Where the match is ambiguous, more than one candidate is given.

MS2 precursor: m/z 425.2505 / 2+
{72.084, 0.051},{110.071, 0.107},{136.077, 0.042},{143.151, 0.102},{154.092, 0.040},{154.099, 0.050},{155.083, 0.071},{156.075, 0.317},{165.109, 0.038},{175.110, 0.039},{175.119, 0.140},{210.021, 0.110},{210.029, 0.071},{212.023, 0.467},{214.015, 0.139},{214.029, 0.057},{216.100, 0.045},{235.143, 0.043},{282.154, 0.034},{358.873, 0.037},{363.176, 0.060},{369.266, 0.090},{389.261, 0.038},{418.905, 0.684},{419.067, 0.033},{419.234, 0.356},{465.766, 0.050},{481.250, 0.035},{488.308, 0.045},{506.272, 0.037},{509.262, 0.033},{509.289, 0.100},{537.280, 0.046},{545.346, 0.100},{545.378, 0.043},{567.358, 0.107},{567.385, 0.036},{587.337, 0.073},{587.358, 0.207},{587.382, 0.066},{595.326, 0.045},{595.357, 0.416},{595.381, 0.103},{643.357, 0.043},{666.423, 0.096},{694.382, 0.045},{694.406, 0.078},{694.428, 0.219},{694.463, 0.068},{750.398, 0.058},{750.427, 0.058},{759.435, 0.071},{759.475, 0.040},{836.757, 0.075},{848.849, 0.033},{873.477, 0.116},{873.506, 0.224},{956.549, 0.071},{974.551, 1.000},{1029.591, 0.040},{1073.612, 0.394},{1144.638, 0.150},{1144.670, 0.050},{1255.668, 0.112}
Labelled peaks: 110.071 [immonium H], 156.075 [y1], 369.266 [b3], 481.250 [y4], 595.357 [b5], 694.428 [b6], 750.427 [y6]
Shortlist: {"VLRPEVH": "probable, 90%"}
Modified residues: none; Calculated mass: 848.4868 Da; Error: -0.5 ppm; Intensity explained: 16%; Cleavages seen: 4 of 6; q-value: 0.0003; Protein match: Small ribosomal subunit protein bS6 (rpsF, A0A2U8NPM4); Protein positions: 90-96; Species: Streptomyces globisporus; Measured neutral mass: 848.486 Da

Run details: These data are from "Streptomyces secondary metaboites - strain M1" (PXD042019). Source species: Streptomyces globisporus. Sample conditions: strain: M1 (rhizosphere isolate); material: mycelium (intracellular proteins); time: 3 days; extract: tryptic/Lys-C peptides of TCA-precipitated protein. Cleaved with trypsin. MS instrument: TripleTOF 5600.